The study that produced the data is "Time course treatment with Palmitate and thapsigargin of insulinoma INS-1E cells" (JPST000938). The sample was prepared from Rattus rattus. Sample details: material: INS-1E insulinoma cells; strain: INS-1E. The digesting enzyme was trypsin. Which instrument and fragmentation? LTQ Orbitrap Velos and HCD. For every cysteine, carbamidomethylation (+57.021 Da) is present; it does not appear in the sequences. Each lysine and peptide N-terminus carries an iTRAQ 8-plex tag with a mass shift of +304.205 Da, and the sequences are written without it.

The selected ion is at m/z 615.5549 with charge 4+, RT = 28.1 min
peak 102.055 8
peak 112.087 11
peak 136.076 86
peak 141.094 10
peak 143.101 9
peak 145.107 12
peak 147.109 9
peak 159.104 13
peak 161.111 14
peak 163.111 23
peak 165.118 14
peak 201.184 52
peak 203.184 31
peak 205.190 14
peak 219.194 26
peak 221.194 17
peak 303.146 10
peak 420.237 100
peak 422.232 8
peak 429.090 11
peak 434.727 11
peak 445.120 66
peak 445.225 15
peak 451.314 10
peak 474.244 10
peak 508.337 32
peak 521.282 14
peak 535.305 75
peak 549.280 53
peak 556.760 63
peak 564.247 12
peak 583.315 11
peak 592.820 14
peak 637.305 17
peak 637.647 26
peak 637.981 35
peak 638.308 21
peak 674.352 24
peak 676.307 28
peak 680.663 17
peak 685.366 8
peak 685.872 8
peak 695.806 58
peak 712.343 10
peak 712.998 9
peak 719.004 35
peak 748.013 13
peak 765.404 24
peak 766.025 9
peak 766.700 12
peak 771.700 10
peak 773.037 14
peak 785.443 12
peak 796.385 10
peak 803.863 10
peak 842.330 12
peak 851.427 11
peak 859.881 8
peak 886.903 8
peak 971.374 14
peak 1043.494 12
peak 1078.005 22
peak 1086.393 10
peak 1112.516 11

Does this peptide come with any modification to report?
No, there is none to report.

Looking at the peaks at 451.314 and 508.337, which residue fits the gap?
The distance between the peaks is 57.023, which fits the residue mass of glycine (G), 57.021.

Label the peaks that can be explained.
451.314	y1 +K
508.337	y2 +G
785.443	y5 +GGY
535.305	y8(2+) +AGR
592.820	y9(2+) +D
674.352	y10(2+) +Y
796.385	y12(2+) +ED
637.647	y14(3+) +YR
680.663	y15(3+) +E
420.237	b1 +D
549.280	b2 +E
712.343	b3 +Y
434.727	b4(2+) +R
1112.516	b6 +ED
556.760	b6(2+)
695.806	b8(2+) +YD
851.427	b4-NH3
521.282	a2
564.247	int. YRED
102.055	E immonium
112.087	R-NH3 immonium
136.076	Y immonium
637.981	y14(3+) isotope
638.308	y14(3+) 2nd isotope

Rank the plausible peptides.
DEYREDYDAGRGGYGK (99%)

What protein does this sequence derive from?
Nuclear cap-binding protein subunit 2 (Ncbp2, B1WC40, Rattus norvegicus), residues 136 to 151.